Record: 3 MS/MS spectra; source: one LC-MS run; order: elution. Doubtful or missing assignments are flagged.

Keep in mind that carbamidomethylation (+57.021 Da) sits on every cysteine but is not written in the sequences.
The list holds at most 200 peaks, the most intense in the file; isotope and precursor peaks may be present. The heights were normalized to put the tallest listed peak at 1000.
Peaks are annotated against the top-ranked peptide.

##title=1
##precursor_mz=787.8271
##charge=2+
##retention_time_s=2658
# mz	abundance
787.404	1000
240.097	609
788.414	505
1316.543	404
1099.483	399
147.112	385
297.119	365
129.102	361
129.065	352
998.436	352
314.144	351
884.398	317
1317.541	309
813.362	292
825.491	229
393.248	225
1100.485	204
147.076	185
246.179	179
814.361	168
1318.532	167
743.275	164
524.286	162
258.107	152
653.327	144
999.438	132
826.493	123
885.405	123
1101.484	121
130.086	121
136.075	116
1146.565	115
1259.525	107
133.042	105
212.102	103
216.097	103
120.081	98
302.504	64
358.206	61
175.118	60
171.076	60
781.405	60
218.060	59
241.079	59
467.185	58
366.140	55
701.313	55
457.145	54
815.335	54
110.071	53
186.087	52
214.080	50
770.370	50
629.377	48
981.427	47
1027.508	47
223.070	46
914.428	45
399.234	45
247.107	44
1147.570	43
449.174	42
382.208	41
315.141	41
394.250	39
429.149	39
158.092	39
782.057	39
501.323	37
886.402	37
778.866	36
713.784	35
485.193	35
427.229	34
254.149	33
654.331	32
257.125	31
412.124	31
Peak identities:
y1: 147.112
y2: 246.179
y3: 393.248
y4: 524.286
y5: 653.327
y6: 813.362
y7: 884.398
y8: 998.436
y9: 1099.483
y10: 1259.525
y11: 1316.543
b2: 258.107
y1-H2O: 129.102
y1-NH3: 130.086
y8-NH3: 981.427
y12-H2O^2: 713.784
b2-H2O: 240.097
b2-NH3: 241.079
b3-H2O: 297.119
b4-H2O: 457.145
b7-H2O: 743.275
internal QG-CO: 158.092
internal QG: 186.087
internal TN: 216.097
internal GC: 218.060
imm F: 120.081
imm C(cam): 133.042
y3 isotope: 394.250
y5 isotope: 654.331
y6 isotope: 814.361
y7 isotope: 885.405
y7 2nd isotope: 886.402
y8 isotope: 999.438
y9 isotope: 1100.485
y9 2nd isotope: 1101.484
y11 isotope: 1317.541
Suggested sequence: EQGCTNACEMFVK picked at isotope +1 [99%]
Explained intensity: 58%
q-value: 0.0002
Residues whose order the peaks leave open: E1-Q2

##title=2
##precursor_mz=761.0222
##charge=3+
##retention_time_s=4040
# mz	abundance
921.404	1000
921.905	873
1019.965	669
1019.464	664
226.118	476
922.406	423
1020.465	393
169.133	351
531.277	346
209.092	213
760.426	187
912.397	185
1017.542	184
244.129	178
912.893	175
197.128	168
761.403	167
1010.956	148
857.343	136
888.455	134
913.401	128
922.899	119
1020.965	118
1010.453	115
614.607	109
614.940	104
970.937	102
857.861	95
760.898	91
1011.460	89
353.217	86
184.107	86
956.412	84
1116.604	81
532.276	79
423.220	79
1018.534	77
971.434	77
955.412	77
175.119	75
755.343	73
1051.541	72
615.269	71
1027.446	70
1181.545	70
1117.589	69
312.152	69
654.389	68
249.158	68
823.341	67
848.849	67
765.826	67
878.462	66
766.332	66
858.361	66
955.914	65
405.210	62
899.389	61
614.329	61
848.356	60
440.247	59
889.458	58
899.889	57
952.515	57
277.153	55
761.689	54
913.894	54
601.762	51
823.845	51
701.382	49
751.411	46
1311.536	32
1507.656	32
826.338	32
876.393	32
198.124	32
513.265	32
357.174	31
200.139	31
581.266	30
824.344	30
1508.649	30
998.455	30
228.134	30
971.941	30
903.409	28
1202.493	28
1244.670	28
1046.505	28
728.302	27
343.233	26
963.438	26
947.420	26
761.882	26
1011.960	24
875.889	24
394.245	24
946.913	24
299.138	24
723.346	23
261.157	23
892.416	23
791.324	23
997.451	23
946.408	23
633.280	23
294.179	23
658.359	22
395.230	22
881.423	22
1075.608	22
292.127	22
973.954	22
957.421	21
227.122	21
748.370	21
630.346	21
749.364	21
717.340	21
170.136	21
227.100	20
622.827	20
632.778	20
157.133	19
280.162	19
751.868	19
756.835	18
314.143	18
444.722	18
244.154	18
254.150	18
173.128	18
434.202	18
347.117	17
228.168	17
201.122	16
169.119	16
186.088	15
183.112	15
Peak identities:
y5: 531.277
y6: 630.346
y7: 701.382
y14^2: 765.826
y15^2: 823.341
y17^2: 921.404
y18^2: 970.937
y19^2: 1019.464
b2: 244.129
b4: 440.247
b11^2: 632.778
b16^2: 875.889
y5-H2O: 513.265
y17-H2O^2: 912.397
y19-H2O^2: 1010.453
b2-H2O: 226.118
b2-NH3: 227.100
b4-NH3: 423.220
parent-NH3^3: 755.343
internal PV-CO: 169.133
internal PV: 197.128
internal GVA: 228.134
internal VPG: 254.150
internal PVP: 294.179
internal PVD: 312.152
internal PV-CO isotope: 170.136
b2-H2O isotope: 227.122
y5 isotope: 532.276
b11^2 isotope: 633.280
y14^2 isotope: 766.332
y15^2 isotope: 823.845
y15^2 2nd isotope: 824.344
b16^2 isotope: 876.393
y17-H2O^2 isotope: 912.893
y17-H2O^2 2nd isotope: 913.401
y17^2 isotope: 921.905
y17^2 2nd isotope: 922.406
y18^2 isotope: 971.434
y18^2 2nd isotope: 971.941
y19-H2O^2 isotope: 1010.956
y19-H2O^2 2nd isotope: 1011.460
y19-H2O^2 3rd isotope: 1011.960
y19^2 isotope: 1019.965
y19^2 2nd isotope: 1020.465
y19^2 3rd isotope: 1020.965
Suggested sequence: DKPVPVDVNDFCGVAVPGTEK with a calcium ion in place of two protons (+37.947 Da); the site is not settled [40%]

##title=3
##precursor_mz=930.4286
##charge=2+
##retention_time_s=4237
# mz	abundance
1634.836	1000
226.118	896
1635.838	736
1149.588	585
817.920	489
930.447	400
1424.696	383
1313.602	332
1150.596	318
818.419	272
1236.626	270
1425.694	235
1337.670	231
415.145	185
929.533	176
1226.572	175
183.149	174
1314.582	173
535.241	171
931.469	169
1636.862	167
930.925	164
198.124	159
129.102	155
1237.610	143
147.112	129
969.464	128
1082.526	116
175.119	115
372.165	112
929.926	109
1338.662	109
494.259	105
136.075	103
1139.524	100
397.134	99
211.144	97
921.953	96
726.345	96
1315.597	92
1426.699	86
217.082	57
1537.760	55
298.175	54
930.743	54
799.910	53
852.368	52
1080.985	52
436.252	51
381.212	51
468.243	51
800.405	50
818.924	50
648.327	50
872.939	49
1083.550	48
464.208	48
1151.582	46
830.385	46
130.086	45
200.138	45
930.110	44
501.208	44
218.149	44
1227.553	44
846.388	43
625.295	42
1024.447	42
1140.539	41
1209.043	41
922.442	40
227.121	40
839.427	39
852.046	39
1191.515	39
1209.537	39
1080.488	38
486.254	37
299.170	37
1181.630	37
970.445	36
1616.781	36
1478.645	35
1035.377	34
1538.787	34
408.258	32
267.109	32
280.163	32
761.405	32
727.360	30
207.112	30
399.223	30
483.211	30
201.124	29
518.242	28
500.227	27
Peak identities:
y1: 147.112
y2: 218.149
y4: 494.259
y5: 625.295
y6: 726.345
y7: 839.427
y9: 1082.526
y10: 1139.524
y11: 1226.572
y12: 1313.602
b2: 217.082
y1-H2O: 129.102
y1-NH3: 130.086
y2-H2O: 200.138
y2-NH3: 201.124
b4-H2O: 415.145
parent^2: 929.926
Suggested sequence: ESDTLSSGNELTMFEAK picked at isotope +1 [99%]
Explained intensity: 15%
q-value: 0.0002
Organism: Nasonia vitripennis
Residues whose order the peaks leave open: E1-S2, D3-L5, N9-E10, F14-E15

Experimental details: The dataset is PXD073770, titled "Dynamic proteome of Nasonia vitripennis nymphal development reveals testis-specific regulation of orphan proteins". This one is from Nasonia vitripennis. Enzyme used for proteolysis: trypsin. MS/MS acquired on Q Exactive HF.